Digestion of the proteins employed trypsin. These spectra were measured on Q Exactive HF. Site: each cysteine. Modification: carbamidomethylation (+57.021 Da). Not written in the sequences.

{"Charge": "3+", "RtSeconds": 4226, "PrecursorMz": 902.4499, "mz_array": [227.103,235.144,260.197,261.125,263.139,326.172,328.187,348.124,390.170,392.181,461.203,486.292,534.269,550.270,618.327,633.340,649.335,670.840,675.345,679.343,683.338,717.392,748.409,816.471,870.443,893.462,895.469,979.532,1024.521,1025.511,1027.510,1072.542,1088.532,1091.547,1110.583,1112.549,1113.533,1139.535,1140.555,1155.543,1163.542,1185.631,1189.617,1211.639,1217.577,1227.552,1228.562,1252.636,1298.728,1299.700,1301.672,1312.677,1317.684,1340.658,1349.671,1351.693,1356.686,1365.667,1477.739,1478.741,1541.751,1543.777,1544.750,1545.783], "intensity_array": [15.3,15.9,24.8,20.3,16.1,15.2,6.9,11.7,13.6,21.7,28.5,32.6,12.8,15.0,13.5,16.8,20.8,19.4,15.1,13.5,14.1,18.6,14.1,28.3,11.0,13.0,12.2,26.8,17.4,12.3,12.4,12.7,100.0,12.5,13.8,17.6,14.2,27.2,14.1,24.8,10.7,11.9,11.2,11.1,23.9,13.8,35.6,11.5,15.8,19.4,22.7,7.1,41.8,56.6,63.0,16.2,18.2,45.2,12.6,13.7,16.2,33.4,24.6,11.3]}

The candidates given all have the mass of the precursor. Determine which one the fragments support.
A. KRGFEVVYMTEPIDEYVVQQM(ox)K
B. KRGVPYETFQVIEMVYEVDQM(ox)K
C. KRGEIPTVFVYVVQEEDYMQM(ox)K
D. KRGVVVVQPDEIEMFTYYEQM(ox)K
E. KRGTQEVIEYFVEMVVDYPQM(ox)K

The answer is KRGFEVVYMTEPIDEYVVQQM(ox)K, option A.

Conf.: 90%
Competing matches: KRGFEVVYMTEP(ox)IDEYVVQQMK (confidence 5%)
Annotated peaks (top candidate): 326.17 int(PID) | 328.19 int(EVV) | 392.18 int(EYV) | 550.27 y4 | 618.33 b5 | 649.34 y5 | 670.84 b11^2 | 683.34 y11^2 | 717.39 b6 | 748.41 y6 | 816.47 b7 | 979.53 b8 | 1110.58 b9 | 1155.54 y9 | 1211.64 b10 | 1301.67 y11-CH4SO | 1312.68 a11 | 1340.66 b11 | 1365.67 y11